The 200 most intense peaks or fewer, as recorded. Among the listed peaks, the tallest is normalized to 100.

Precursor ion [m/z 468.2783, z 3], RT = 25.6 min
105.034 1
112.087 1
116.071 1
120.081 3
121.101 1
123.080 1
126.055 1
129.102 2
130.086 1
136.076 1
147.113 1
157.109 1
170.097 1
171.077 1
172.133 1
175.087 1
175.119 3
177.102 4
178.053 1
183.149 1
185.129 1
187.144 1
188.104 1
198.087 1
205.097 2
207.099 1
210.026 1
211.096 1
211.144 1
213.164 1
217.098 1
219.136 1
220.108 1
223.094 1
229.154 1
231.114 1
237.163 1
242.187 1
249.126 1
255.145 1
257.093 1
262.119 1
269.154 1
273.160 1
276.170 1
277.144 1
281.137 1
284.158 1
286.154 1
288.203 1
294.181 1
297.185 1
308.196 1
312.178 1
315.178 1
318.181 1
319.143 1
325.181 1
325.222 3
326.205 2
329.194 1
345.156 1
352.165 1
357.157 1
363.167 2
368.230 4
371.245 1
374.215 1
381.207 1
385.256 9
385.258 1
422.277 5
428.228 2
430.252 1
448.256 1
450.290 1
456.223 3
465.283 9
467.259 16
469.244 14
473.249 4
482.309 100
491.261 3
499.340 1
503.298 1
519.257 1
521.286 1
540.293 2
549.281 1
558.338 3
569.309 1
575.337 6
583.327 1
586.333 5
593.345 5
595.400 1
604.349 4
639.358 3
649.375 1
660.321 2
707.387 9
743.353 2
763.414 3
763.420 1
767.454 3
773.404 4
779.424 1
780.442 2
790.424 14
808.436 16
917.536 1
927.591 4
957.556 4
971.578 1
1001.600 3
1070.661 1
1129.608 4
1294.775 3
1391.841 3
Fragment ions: 175.119 (y1) | 288.203 (y2) | 385.256 (y3) | 482.309 (y4) | 957.556 (y8) | 205.097 (b2) | 318.181 (b3) | 593.345 (b5) | 707.387 (b6) | 808.436 (b7) | 157.109 (y1-H2O) | 368.230 (y3-NH3) | 465.283 (y4-NH3) | 575.337 (b5-H2O) | 790.424 (b7-H2O) | 177.102 (a2) | 780.442 (a7) | 183.149 (IP-CO internal) | 211.144 (IP internal) | 242.187 (LK internal) | 262.119 (FN internal) | 276.170 (KF internal) | 308.196 (IPP internal) | 345.156 (FNT-H2O internal) | 363.167 (FNT internal) | 491.261 (KFNT internal) | 503.298 (LKFN internal) | 112.087 (immonium R-NH3) | 120.081 (immonium F)
Matches: {"GFLKFNTIPPLR": 0.99}
Modifications: none
Chemical formula: C68H107N17O15
Precursor mass error: -0.1 ppm
Bond coverage: 10 of 11
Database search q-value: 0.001
Organism: Homo sapiens
Measured neutral mass: 1401.813 Da
Order taken from the database: G1-F2

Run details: The sample was obtained from Homo sapiens. Sample conditions: strain: FreeStyle 293-F; material: purified recombinant protein complex (EXT1-EXT2); genotype: co-expression of N-terminally truncated EXT1 and EXT2 (His-tagged, secreted); extract: in-gel trypsin digest. Digestion was done with trypsin. Spectra were acquired on Q Exactive.